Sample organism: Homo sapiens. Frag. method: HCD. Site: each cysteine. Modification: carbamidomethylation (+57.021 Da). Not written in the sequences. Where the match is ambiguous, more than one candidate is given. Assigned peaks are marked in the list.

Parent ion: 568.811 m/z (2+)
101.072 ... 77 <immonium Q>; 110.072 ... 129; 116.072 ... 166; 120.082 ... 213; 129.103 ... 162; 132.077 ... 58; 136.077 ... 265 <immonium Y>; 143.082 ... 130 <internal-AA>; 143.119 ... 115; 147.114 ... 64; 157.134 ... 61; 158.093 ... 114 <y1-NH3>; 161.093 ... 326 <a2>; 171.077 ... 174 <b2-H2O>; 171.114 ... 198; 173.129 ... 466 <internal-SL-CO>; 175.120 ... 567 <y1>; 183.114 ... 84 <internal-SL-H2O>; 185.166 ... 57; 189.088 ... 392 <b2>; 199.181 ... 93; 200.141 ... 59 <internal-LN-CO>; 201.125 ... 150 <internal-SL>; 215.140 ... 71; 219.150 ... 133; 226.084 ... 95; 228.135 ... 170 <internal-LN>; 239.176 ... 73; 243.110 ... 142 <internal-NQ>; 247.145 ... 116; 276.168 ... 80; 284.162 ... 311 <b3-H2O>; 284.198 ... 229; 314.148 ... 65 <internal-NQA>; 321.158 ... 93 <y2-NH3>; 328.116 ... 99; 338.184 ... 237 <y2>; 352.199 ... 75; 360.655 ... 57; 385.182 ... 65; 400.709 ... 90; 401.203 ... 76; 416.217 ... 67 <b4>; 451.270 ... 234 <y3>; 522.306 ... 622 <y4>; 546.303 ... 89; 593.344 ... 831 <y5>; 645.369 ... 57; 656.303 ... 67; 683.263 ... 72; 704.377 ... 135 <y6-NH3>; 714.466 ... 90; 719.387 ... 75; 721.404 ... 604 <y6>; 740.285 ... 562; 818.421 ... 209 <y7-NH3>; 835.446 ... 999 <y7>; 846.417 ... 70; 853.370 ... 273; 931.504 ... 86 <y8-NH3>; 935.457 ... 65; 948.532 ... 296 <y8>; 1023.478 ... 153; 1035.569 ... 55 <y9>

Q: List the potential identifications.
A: TSLNQAALYR
Estimated confidence: high

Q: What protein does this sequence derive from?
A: Peroxisomal multifunctional enzyme type 2 (HSD17B4, P51659), residues 497 to 506.

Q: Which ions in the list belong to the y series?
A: y1, y2, y3, y4, y5, y6, y7, y8 and y9.

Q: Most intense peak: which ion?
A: m/z 835.446 is due to y7, that is, the last 7 residues (NQAALYR), charge 1+.

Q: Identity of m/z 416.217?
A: The signal at m/z 416.217 is annotated b4: the first 4 residues (TSLN), charge 1+.